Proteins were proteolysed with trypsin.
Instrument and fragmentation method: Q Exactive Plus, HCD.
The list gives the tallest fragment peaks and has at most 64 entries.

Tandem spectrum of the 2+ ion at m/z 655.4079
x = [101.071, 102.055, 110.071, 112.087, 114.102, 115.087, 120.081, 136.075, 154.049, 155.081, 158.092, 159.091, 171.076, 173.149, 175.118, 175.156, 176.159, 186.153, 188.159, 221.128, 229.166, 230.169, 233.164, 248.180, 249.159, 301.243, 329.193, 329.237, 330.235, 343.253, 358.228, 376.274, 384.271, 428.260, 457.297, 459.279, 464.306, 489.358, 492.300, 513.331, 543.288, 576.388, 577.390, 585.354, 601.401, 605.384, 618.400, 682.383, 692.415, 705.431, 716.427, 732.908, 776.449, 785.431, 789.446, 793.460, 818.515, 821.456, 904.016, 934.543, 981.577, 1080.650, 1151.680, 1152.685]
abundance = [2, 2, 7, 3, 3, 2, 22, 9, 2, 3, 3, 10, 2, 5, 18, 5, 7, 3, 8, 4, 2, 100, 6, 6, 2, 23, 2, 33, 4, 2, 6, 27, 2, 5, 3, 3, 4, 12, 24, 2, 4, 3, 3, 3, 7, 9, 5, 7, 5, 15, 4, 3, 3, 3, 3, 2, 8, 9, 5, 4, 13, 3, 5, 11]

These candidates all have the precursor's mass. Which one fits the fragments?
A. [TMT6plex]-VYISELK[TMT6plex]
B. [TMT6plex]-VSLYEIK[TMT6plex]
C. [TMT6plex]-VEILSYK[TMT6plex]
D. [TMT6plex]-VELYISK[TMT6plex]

A fits best.

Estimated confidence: 99%
Identified fragments:
imm E: 102.055
imm Y: 136.075
whole tag: 230.169
a1: 301.243
b1: 329.237
y1: 376.274
a2: 464.306
y2: 489.358
b2: 492.300
a3: 577.390
b3: 605.384
y3: 618.400
b4: 692.415
y4: 705.431
a5: 793.460
y5: 818.515
b5: 821.456
b6: 934.543
y6: 981.577